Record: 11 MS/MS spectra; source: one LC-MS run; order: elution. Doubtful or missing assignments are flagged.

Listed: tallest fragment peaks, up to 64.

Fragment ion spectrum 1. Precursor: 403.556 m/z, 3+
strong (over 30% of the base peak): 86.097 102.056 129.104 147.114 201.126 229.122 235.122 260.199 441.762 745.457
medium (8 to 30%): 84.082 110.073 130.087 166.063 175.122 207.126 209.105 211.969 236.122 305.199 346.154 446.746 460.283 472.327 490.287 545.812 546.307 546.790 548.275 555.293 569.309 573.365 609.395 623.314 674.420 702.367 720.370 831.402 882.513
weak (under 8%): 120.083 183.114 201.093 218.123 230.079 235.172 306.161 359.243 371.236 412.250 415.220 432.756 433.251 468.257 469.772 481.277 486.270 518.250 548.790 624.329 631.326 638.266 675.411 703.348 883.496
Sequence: VGNDDVHIIAR
Confidence: fairly high
Fragment ions: 86.097 imm(L/I); 110.073 imm(H); 129.104 a2; 175.122 y1; 305.199 y5^2+; 359.243 y3; 412.250 y7^2+; 472.327 y4; 546.790 y10-17^2+; 555.293 y10^2+; 609.395 y5

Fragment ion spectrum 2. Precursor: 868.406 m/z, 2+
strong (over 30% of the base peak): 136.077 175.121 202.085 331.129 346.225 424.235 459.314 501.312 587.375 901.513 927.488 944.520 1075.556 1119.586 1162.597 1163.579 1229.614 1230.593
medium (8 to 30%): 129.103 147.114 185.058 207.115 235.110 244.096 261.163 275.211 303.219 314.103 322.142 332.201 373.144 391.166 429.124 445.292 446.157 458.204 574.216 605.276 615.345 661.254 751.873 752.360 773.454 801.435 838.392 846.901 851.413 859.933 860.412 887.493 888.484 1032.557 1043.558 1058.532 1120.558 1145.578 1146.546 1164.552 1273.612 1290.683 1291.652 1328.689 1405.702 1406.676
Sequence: SNEDQSMGNWQIK[+43.0058]R
Confidence: fairly high
Fragment ions: 175.121 y1; 185.058 b2-17; 202.085 b2; 314.103 b3-17; 331.129 b3; 346.225 y2; 429.124 b4-17; 446.157 b4; 459.314 y3; 574.216 b5; 587.375 y4; 661.254 b6; 773.454 y5; 887.493 y6; 927.488 y7-17; 944.520 y7; 1058.532 y8-17; 1075.556 y8; 1145.578 y9-17; 1162.597 y9; 1273.612 y10-17; 1405.702 y11

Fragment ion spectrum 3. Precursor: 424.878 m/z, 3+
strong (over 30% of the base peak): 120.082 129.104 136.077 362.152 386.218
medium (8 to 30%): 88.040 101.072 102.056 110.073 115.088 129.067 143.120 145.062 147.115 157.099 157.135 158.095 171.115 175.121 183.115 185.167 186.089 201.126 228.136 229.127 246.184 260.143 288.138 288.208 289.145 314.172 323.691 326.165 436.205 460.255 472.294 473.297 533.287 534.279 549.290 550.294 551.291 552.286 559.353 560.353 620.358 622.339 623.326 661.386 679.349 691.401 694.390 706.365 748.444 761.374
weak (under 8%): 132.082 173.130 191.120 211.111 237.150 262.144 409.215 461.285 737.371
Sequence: DGYEFKFPNR
Confidence: low
Fragment ions: 88.040 a1; 102.056 imm(E); 120.082 imm(F); 136.077 imm(Y); 145.062 a2; 158.095 y1-17; 175.121 y1; 362.152 b6-17^2+; 386.218 y3; 533.287 y4; 552.286 internal EFKF; 661.386 y5

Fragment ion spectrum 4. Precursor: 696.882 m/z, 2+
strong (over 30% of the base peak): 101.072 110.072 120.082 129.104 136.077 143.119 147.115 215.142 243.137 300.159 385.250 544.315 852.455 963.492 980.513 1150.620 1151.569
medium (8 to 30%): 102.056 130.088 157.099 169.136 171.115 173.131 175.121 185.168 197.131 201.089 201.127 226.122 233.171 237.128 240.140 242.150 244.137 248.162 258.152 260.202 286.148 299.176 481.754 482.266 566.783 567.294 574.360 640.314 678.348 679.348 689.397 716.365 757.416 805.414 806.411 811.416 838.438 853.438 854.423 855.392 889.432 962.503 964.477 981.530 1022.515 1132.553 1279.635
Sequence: LEGIQYDNSILK
Confidence: high
Fragment ions: 101.072 imm(Q); 102.056 imm(E); 129.104 y1-18; 130.088 y1-17; 136.077 imm(Y); 143.119 internal GI-28; 147.115 y1; 171.115 internal GI; 173.131 internal SI-28; 201.127 internal SI; 215.142 a2; 243.137 b2; 260.202 y2; 299.176 internal GIQ; 300.159 b3; 481.754 y8-18^2+; 567.294 y10-17^2+; 574.360 y5; 689.397 y6; 852.455 y7; 962.503 y8-18; 963.492 y8-17; 980.513 y8; 1150.620 y10

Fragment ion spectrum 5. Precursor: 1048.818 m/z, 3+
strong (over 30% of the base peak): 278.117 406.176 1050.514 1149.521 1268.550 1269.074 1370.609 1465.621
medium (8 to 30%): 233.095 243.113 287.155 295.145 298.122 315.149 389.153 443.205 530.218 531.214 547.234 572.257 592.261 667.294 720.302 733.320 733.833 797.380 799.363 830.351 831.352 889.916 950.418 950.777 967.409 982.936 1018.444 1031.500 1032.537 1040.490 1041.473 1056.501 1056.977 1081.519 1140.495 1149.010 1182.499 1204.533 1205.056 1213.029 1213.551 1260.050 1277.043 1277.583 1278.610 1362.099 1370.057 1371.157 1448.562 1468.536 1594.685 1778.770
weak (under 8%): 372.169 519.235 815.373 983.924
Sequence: YNQWQQGQFWGQKPWSQHYHQGYY
Confidence: high
Fragment ions: 278.117 b2; 315.149 internal QW; 372.169 internal WGQ; 389.153 b3-17; 406.176 b3; 443.205 internal QWQ; 519.235 internal GQFW; 530.218 y4; 592.261 b4; 667.294 y5; 720.302 b5; 733.320 y11^2+; 797.380 y12^2+; 830.351 y6; 831.352 b6-17; 889.916 y14^2+; 967.409 y7; 982.936 y15^2+; 1140.495 y18-17^2+; 1149.010 y18^2+; 1149.521 b18-17^2+; 1182.499 y9; 1204.533 y19-17^2+; 1213.029 y19^2+; 1268.550 y20-17^2+; 1465.621 y11; 1778.770 y14

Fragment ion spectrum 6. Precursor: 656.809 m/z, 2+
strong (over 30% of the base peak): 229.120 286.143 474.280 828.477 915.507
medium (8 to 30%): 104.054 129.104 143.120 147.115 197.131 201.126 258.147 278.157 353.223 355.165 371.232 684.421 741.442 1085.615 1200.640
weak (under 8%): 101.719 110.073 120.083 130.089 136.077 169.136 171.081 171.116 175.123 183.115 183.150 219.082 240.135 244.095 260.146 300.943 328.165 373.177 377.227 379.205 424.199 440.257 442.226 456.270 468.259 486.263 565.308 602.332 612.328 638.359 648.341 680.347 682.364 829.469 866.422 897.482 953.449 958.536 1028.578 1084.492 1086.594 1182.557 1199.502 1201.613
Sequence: IDMSWDSVTMK
Confidence: high
Fragment ions: 104.054 imm(M); 129.104 y1-18; 130.089 y1-17; 147.115 y1; 201.126 a2; 229.120 b2; 260.146 y2-18; 278.157 y2; 379.205 y3; 565.308 y5; 866.422 y7; 953.449 y8; 1084.492 y9

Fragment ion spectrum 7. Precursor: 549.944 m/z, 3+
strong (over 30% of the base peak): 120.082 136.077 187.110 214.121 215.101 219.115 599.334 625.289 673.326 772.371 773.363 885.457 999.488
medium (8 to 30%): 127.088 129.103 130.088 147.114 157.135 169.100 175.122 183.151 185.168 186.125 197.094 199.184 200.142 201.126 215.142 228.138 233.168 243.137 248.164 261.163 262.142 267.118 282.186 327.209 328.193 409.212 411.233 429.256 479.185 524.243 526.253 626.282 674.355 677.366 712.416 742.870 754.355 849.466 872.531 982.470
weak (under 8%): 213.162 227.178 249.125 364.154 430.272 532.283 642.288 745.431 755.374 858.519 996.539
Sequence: YMDEIFHLPQAQR
Confidence: fairly high
Fragment ions: 120.082 imm(F); 136.077 imm(Y); 175.122 y1; 267.118 a2; 599.334 y5; 673.326 b11^2+; 677.366 y11^2+; 712.416 y6; 742.870 y12^2+; 849.466 y7; 996.539 y8

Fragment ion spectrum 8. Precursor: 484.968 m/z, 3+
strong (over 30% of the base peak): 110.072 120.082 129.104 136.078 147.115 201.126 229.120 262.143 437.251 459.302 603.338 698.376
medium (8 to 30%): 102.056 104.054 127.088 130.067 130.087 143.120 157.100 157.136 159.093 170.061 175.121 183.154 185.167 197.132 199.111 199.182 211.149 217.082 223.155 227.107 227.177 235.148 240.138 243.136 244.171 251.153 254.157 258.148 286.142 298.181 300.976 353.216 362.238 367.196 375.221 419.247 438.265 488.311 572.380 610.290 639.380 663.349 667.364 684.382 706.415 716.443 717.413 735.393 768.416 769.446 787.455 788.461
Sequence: TPVIIDEILPSKK
Confidence: fairly high
Fragment ions: 102.056 imm(E); 129.104 y1-18; 130.087 y1-17; 147.115 y1; 199.111 b2; 298.181 b3; 459.302 y4; 572.380 y5; 639.380 b6; 768.416 b7

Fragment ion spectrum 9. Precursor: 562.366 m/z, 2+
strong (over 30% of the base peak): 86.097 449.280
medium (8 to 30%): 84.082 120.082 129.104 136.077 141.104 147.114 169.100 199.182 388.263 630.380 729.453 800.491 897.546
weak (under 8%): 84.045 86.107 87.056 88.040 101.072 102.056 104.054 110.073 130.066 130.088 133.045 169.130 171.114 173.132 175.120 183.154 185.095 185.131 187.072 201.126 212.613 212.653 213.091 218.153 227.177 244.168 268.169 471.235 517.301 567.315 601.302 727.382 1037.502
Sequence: LLPAVLEGLAK
Confidence: high
Fragment ions: 84.045 imm(E-18); 84.082 imm(K-17); 86.097 imm(L/I); 102.056 imm(E); 129.104 y1-18; 130.088 y1-17; 141.104 internal PA-28; 147.114 y1; 169.100 internal PA; 171.114 internal AV; 185.131 internal LA; 187.072 internal EG; 199.182 a2; 201.126 y2-17; 218.153 y2; 227.177 b2; 268.169 internal PAV; 388.263 y4; 449.280 y9^2+; 517.301 y5; 567.315 internal PAVLEG; 630.380 y6; 729.453 y7; 800.491 y8; 897.546 y9

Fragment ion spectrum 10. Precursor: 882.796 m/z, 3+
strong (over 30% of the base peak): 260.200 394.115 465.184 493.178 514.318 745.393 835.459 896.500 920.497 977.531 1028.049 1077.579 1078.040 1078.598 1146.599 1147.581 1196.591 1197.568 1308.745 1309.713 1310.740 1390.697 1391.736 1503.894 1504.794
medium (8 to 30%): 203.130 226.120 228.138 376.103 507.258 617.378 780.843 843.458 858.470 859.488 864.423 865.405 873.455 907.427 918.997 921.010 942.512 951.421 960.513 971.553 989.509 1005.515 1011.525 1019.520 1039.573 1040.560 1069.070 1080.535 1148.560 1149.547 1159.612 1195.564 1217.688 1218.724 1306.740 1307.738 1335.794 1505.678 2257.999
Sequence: C[+39.9949]SYVVTNGLGINVFKDPVADPNKR
Confidence: low
Fragment ions: 376.103 b3-18; 394.115 b3; 465.184 a4; 493.178 b4; 514.318 y4; 835.459 y15^2+; 896.500 y8; 920.497 y17^2+; 977.531 y18^2+; 1011.525 y9; 1019.520 y19-17^2+; 1028.049 y19^2+; 1069.070 y20-17^2+; 1077.579 y20^2+

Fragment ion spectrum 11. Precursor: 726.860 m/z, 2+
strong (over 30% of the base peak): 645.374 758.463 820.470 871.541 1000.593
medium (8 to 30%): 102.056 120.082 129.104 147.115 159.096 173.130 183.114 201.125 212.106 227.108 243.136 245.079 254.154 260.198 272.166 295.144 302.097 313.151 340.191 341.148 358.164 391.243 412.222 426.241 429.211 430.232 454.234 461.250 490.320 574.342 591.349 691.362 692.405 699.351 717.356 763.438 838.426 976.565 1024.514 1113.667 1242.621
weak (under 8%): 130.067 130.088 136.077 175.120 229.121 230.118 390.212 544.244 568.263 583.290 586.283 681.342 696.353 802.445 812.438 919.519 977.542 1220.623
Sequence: DLEAWFPGSGAFR
Confidence: fairly high
Fragment ions: 102.056 imm(E); 120.082 imm(F); 159.096 imm(W); 175.120 y1; 201.125 a2; 229.121 b2; 358.164 b3; 691.362 y7; 838.426 y8; 1024.514 y9

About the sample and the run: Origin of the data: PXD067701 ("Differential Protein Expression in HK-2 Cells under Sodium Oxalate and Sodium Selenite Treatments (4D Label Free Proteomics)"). The sample under study is from Homo sapiens. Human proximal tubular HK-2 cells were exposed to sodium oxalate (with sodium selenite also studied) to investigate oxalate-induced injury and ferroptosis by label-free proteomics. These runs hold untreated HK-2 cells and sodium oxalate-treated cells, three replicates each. Conditions of this sample: strain: HK-2; material: cells. Peptides were generated by digestion with trypsin. Note that the data were acquired on Q Exactive with HCD fragmentation.